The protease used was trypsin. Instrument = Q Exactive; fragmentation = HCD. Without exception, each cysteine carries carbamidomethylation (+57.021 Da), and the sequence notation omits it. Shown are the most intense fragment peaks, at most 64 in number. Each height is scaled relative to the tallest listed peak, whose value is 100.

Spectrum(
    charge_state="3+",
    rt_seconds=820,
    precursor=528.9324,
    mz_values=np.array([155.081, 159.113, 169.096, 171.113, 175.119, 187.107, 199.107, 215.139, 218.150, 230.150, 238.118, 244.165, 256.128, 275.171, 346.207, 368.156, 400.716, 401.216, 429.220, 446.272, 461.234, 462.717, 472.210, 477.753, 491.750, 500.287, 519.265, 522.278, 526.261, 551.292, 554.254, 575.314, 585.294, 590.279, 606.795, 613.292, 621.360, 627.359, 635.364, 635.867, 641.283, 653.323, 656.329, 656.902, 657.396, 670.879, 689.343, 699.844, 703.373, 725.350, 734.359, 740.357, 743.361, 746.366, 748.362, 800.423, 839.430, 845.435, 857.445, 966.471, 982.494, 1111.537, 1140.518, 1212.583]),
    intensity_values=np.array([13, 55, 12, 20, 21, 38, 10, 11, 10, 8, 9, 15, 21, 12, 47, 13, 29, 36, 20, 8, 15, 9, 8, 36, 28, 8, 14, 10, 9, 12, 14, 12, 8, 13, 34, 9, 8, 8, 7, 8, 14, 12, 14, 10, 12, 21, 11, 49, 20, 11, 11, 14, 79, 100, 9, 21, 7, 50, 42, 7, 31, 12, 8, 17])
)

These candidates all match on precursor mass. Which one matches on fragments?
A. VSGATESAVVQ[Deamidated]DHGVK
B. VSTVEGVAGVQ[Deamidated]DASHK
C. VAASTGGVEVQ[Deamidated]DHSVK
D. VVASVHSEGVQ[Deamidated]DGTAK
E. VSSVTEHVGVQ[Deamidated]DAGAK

Select E (VSSVTEHVGVQ[Deamidated]DAGAK). b and y ions matched: 4 for A, 4 for B, 3 for C, 2 for D and 19 for E.

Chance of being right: 0.99
Peak annotations:
mz,ion
746.366,y8
743.361,y15^2
159.113,a2
845.435,y9
699.844,y14^2
346.207,y4
187.107,b2
606.795,y12^2
982.494,y10
491.750,y10^2
256.128,b3-H2O
1212.583,y12
461.234,y5
656.329,y13^2
740.357,b7
368.156,internal TEH
590.279,y6
275.171,y3
169.096,b2-H2O
1111.537,y11
734.359,y15-H2O^2
689.343,y7
218.150,y2
839.430,b8